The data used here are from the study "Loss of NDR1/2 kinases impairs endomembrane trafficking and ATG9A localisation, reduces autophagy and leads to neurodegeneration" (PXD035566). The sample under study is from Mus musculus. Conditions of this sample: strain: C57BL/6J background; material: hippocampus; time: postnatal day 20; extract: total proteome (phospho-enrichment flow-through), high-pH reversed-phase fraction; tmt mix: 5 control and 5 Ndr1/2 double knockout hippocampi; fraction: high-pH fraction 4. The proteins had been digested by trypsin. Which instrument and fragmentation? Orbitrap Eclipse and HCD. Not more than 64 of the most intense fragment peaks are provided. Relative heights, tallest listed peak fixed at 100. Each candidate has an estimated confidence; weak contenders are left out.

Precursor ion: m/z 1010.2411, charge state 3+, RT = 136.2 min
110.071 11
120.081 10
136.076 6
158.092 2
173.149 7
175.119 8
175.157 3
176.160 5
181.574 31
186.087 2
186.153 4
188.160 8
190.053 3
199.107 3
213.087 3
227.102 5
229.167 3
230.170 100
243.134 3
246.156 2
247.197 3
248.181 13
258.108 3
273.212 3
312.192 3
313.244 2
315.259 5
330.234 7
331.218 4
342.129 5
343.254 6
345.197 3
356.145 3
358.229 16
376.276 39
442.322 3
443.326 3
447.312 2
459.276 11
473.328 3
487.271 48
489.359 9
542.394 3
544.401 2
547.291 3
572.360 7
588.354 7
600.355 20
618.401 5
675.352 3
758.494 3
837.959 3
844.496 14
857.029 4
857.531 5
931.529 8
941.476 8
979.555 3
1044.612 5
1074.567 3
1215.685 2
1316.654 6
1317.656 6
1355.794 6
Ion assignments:
ion	m/z
y1	376.276
y2	489.359
y3	618.401
y5	844.496
y6	931.529
y7	1044.612
y10	1355.794
y11 2+	857.029
b1	358.229
b2	487.271
b3	600.355
b6	941.476
b9	1316.654
a1	330.234
a2	459.276
a3	572.360
PT internal	199.107
PE internal	227.102
EI internal	243.134
PTL internal	312.192
PED internal	342.129
PEE internal	356.145
imm. F	120.081
cleaved tag	230.170
y11 2+ 13C	857.531
b9 13C	1317.656
Best match: [TMT6plex]-QEIPEDFLDK[TMT6plex]PTLLSPEELK[TMT6plex]
Confidence: 99%
Close rivals: n/a
Molecular formula: C130[13C]12H229N26[15N]3O42; Calculated monoisotopic mass: 3027.6989 Da; Precursor error: +0.9 ppm; Explained intensity: 66%; Backbone bonds with an ion: 12 of 19; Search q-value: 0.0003; Protein match: E3 ubiquitin-protein ligase RNF146 (Rnf146, Q9CZW6); Residues: 77-96; Measured neutral mass: 3027.701 Da; Stretches of unproven order: P4-D6, F7-D9, P11-L13, P16-E17